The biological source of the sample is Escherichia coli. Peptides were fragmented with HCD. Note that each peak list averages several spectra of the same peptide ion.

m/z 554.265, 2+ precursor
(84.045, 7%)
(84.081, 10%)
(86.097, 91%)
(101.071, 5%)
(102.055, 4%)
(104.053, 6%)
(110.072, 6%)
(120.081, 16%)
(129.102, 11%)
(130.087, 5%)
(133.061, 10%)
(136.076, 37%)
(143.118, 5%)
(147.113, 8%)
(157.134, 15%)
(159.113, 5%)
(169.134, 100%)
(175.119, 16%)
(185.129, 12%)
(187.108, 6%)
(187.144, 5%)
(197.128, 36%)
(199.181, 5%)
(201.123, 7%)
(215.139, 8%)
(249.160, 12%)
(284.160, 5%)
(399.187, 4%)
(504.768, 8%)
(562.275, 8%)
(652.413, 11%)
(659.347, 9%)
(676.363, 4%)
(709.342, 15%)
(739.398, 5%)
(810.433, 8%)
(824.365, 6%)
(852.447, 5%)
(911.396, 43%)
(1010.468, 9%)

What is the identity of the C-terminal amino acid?
Arginine, R.

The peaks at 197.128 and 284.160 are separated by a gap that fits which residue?
Taking the difference yields 87.032, in agreement with serine (S), residue mass 87.032.

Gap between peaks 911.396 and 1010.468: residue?
The distance between the peaks is 99.072, which fits the residue mass of valine (V), 99.068.

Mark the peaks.
y1 +R = 175.119; y5 = 562.275; y6 +F = 709.342; y7 +D = 824.365; y8 +S = 911.396; y9 +V = 1010.468; b2 +PV = 197.128; b3 +S = 284.160; b4 +D = 399.187; a2 = 169.134; int(VS-CO) = 159.113; int(VS) = 187.108; immonium F = 120.081

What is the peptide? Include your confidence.
PVSDFSGGWR
How sure: 0.99

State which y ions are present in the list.
y1, y5, y6, y7, y8 and y9.

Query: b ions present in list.
b2, b3 and b4.